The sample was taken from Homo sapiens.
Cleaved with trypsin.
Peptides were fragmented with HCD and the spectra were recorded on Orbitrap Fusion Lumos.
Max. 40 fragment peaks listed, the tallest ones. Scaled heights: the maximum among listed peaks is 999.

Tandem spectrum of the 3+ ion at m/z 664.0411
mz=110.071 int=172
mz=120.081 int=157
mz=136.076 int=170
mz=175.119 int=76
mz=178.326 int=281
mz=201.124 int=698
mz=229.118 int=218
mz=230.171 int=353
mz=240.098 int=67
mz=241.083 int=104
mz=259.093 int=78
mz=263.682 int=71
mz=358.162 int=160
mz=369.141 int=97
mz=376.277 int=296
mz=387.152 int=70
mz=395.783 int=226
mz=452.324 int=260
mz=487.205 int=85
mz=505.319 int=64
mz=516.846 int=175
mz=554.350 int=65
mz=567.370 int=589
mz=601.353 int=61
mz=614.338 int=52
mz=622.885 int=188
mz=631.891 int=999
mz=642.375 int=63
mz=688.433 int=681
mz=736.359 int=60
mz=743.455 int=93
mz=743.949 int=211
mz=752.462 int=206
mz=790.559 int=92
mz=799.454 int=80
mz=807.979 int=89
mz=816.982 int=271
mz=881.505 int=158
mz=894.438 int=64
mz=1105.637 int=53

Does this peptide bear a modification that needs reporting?
Yes, list a TMT 6/10/11-plex tag on K12 and a TMT 6/10/11-plex tag on K13.

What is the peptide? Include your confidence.
#1 DLEEQIETELGK[TMT6plex]K[TMT6plex]	99%

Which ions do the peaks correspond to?
201.12  a2
229.12  b2
230.17  tag ion
241.08  internal EE-H2O
259.09  internal EE
358.16  b3
369.14  internal EEQ-H2O
376.28  y1
387.15  internal EEQ
395.78  y3 2+
452.32  y4 2+
487.21  b4
516.85  y5 2+
567.37  y6 2+
622.89  y7-H2O 2+
631.89  y7 2+
688.43  y8 2+
743.46  y9-H2O 2+
743.95  y9-NH3 2+
752.46  y9 2+
790.56  y3
807.98  y10-H2O 2+
816.98  y10 2+
881.51  y11 2+

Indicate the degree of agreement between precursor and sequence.
Computed m/z 664.0418, giving -1.1 ppm error.

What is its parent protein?
Coiled-coil domain-containing protein 22 (CCDC22, O60826), residues 586 to 598.

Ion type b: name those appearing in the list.
b2, b3 and b4.

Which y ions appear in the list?
y1, y3, y4, y5, y6, y7, y8, y9, y10 and y11.